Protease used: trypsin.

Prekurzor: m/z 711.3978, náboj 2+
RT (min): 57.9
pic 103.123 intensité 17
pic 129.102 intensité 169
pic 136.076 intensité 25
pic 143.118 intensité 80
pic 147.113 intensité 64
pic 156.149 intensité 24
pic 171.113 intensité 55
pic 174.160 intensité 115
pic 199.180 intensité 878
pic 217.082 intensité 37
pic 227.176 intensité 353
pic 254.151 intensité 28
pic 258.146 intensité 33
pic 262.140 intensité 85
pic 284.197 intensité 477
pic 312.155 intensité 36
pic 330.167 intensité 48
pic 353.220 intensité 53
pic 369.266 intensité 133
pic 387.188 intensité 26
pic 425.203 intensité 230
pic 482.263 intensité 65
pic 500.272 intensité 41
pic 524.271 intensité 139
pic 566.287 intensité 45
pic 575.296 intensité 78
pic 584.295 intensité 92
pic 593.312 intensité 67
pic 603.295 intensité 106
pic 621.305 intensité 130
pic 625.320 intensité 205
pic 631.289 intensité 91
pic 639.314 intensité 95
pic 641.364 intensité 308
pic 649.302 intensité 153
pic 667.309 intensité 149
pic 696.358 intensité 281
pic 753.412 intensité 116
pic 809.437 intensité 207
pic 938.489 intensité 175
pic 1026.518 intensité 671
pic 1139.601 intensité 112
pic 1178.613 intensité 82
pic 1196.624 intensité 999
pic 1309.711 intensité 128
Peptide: ILGLSELATVYDK
Conf.: 99%
Runners-up: n/a
Mods: none
Formula: C65H108N14O21
Calculated mass: 1420.7813 Da
Precursor mass error: -0.2 ppm
Explained intensity: 48%
Observed mass: 1420.781 Da
Assigned peaks:
147.113	y1
262.140	y2
425.203	y3
524.271	y4
625.320	y5
696.358	y6
809.437	y7
938.489	y8
227.176	b2
284.197	b3
129.102	y1-H2O
199.180	a2
143.118	internal LG-CO
171.113	internal LG
217.082	internal SE
258.146	internal GLS
312.155	internal LSE-H2O
330.167	internal LSE
387.188	internal GLSE
136.076	imm. Y